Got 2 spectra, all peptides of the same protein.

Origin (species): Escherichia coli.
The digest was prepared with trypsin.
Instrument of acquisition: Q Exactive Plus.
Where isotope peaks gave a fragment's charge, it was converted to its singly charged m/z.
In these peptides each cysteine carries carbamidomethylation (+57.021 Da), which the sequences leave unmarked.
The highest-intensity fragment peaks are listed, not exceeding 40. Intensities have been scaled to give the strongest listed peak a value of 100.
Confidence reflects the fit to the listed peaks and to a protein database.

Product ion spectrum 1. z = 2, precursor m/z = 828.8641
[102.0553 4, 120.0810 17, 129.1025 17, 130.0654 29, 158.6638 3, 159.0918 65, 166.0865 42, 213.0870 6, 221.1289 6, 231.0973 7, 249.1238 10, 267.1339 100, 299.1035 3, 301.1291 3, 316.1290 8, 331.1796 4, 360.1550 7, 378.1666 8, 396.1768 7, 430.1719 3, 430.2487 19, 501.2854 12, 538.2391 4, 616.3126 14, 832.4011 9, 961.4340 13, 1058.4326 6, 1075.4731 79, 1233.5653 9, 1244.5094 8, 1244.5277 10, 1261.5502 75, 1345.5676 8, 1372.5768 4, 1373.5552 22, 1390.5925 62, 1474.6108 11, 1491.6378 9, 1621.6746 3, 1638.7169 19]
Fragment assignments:
y1 +F	166.09
y2 +T	267.13
y3 +E	396.18
b3 +KMA	331.18
b4 +V	430.25
b5 +A	501.29
b6 +D	616.31
b9 +SEE	961.43
b10 +N	1075.47
b10^2	538.24
b11 +W	1261.55
b12 +E	1390.59
b13 +T	1491.64
y2-18	249.12
y3-18	378.17
b11-17	1244.53
b12-18	1372.58
b13-17	1474.61
a11	1233.57
int ET-18	213.09
int ET	231.10
int NW	301.13
int WE	316.13
int ENW	430.17
imm E	102.06
imm F	120.08
imm W	159.09
Call: KMAVADSEENWETF
Conf.: 99%

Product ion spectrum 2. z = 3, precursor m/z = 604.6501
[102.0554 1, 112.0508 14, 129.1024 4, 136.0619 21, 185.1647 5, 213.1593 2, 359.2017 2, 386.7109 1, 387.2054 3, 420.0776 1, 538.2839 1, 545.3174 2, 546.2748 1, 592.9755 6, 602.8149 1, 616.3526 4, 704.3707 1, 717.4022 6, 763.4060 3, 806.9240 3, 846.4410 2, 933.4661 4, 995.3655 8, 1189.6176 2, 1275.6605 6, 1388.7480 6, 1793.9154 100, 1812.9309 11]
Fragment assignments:
y5	545.32
y6 +A	616.35
y7 +T	717.40
y7^2	359.20
y8 +E	846.44
y9 +S	933.47
y11^2 +SA	546.27
y12^2 +L	602.81
y13 +A	1275.66
y14 +L	1388.75
y15^2 +H	763.41
y16^2 +S	806.92
y16^3	538.28
y1-18	129.10
b7-17	704.37
imm E	102.06
Call: QASHLALSASETAQRGGK
Conf.: 99%

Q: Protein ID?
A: Methyl-accepting chemotaxis protein I (tsr, P02942).

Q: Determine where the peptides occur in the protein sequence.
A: QASHLALSASETAQRGGK (325-342), KMAVADSEENWETF (538-551).

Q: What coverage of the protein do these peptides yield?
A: 6% of the protein: 32 of 551 residues.